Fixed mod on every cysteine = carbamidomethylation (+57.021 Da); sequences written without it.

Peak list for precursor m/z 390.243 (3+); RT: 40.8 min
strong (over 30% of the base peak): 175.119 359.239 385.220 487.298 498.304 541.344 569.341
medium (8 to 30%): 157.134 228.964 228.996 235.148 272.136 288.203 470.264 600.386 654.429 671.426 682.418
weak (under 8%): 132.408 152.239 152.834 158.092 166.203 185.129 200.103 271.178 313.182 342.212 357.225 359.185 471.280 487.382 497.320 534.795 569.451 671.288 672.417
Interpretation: RDLLAIQAIR
Match probability: 0.99
Chemical formula: C51H93N17O14; Theoretical neutral mass: 1167.7088 Da; Explained intensity: 82%; Backbone bonds with an ion: 8 of 9; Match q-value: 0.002; Measured neutral mass: 1167.707 Da; Residues whose order the peaks leave open: R1-D2
Peak labels: 175.119 [y1]; 288.203 [y2]; 359.239 [y3]; 487.298 [y4]; 600.386 [y5]; 671.426 [y6]; 272.136 [b2]; 385.220 [b3]; 498.304 [b4]; 569.341 [b5]; 682.418 [b6]; 158.092 [y1-NH3]; 271.178 [y2-NH3]; 342.212 [y3-NH3]; 357.225 [a3]; 541.344 [a5]; 654.429 [a6]; 157.134 [int LA-CO]; 185.129 [int LA]; 200.103 [int QA]

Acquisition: Recorded for this sample: organism: Metallosphaera javensis and Candidatus Micrarchaeota ARM-1; material: whole cells; treatment: co-culture with symbiont ARM-1. Digest: trypsin. Run on Orbitrap Exploris 480, fragmented with HCD.